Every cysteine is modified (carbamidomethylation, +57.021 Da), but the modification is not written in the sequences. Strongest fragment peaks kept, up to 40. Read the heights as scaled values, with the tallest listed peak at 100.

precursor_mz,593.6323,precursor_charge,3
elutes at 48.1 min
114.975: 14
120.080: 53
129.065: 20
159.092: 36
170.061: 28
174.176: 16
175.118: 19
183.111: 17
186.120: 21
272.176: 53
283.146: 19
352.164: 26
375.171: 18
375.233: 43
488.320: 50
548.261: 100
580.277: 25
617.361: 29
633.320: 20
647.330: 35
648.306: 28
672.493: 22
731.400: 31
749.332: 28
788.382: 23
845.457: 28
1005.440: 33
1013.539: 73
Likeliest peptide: WIDVHDPANNEIVTR, almost certain, 99%
PTMs: none; Mass error: +0.2 ppm; Explained intensity: 48%; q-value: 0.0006; Precursor neutral mass: 1777.875 Da; Order taken from the database: W1-V4, H5-D6, P7-A8, V13-T14
Fragment annotation:
- y9, 1013.539
- a2, 272.176
- y4, 488.320
- y3, 375.233
- imm(W), 159.092
- y6, 731.400
- y5, 617.361
- y7, 845.457
- internal DVH, 352.164
- y14-NH3^2, 788.382
- y11^2, 633.320
- y1, 175.118

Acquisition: Organism(s): Lepeophtheirus salmonis. Experimental condition: material: cement (egg string material); time: adult female; extract: SDS-PAGE gel band at 100 kDa. Peptides were produced with trypsin as the protease. The instrument was Orbitrap Eclipse, and the fragmentation method was HCD.